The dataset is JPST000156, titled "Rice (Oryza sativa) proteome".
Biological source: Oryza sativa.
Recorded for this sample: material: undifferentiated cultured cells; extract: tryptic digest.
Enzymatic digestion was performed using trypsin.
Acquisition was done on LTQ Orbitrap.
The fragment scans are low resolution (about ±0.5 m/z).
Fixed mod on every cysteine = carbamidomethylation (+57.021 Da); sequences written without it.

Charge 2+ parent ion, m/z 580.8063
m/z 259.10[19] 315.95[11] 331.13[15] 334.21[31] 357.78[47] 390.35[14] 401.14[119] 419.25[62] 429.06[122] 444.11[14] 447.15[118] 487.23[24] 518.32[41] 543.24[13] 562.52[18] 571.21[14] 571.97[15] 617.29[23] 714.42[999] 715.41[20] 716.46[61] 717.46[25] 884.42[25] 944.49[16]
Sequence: EFGIPVQSQR (confidence 99%)
Calculated monoisotopic mass: 1159.5986 Da | Precursor error: -0.5 ppm
What each peak is:
334.21  b3
357.78  y6(2+)
419.25  a4
429.06  b4-H2O
447.15  b4
518.32  y4
617.29  y5
714.42  y6
715.41  y6 iso1
884.42  y8